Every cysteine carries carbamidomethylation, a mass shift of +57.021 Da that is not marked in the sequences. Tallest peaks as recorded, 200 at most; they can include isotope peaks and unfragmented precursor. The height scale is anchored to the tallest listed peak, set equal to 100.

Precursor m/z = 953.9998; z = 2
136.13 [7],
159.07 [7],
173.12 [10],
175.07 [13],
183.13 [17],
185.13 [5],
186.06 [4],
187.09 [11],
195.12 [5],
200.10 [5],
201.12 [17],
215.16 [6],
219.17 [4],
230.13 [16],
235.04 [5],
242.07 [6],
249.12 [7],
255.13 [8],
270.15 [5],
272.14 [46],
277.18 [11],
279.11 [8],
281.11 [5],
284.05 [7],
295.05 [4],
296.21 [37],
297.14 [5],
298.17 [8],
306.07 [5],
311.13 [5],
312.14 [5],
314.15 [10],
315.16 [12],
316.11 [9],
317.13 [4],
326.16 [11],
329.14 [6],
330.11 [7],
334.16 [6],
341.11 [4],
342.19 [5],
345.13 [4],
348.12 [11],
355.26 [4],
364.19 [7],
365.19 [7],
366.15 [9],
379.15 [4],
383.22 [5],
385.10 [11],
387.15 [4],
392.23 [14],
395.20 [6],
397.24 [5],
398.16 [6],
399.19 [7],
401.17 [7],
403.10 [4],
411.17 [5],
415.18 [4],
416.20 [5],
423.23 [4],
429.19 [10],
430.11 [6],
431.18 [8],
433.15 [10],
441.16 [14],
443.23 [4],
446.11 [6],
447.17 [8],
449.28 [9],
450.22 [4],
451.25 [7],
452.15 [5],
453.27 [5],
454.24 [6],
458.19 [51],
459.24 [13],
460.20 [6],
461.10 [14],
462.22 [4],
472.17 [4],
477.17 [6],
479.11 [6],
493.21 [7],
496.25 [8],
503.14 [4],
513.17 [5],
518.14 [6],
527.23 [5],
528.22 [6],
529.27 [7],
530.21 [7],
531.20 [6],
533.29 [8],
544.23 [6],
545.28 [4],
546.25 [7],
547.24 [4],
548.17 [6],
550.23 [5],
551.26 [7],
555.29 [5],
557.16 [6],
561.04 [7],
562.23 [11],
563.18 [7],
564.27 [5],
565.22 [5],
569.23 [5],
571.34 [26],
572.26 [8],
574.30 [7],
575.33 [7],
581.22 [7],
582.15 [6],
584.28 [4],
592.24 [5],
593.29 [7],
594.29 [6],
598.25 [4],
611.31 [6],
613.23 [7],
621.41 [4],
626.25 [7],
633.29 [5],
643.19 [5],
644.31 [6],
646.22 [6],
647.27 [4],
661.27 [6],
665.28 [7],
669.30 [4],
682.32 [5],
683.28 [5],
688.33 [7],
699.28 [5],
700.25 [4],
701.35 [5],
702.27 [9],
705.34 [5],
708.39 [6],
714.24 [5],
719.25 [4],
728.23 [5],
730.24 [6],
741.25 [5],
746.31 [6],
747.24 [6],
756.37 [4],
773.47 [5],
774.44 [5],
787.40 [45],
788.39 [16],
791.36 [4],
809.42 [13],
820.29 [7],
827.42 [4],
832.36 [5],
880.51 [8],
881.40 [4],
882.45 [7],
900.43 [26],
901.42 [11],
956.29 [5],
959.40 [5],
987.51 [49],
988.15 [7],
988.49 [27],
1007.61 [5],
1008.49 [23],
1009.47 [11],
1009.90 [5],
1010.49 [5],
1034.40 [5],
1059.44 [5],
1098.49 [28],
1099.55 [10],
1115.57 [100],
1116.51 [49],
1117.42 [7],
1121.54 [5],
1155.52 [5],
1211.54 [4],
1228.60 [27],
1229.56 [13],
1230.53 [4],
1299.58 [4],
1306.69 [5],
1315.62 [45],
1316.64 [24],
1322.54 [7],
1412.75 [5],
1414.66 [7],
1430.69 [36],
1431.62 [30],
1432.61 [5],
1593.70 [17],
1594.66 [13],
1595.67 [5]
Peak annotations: 175.07 y1+, 272.14 y2+, 458.19 y3+, 571.34 y4+, 787.40 y6+, 900.43 y7+, 987.51 y8+, 1115.57 y9+, 1228.60 y10+, 1315.62 y11+, 1430.69 y12+, 1593.70 y13+, 201.12 b2+, 314.15 b3+, 477.17 b4+, 592.24 b5+, 255.13 y2-NH3+, 441.16 y3-NH3+, 682.32 y5-H2O+, 683.28 y5-NH3+, 882.45 y7-H2O+, 1098.49 y9-NH3+, 183.13 b2-H2O+, 296.21 b3-H2O+, 574.30 b5-H2O+, 661.27 b6-H2O+, 774.44 b7-H2O+, 173.12 a2+, 449.28 a4+, 136.13 immonium Y, 159.07 immonium W, 572.26 y4+ 13C, 788.39 y6+ 13C, 901.42 y7+ 13C, 1099.55 y9-NH3+ 13C, 1116.51 y9+ 13C, 1229.56 y10+ 13C, 1316.64 y11+ 13C, 1431.62 y12+ 13C, 1594.66 y13+ 13C
Top candidate: VTLYDSIQSLSEIWPR, 99%
PTMs: none
Calculated monoisotopic mass: 1905.9836 Da
Precursor error: +0.7 ppm
Explained intensity: 46%
Cleavages seen: 13 of 15
Taxon: Trichodesmium erythraeum
Residues whose order the peaks leave open: V1-T2, S11-E12

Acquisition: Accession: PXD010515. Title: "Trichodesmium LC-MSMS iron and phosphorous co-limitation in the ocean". Material from Trichodesmium erythraeum IMS101 was analysed. Protease for the digest: trypsin. Acquisition instrument: Orbitrap Fusion. Fragments were measured at unit resolution, so match them within 0.5 m/z.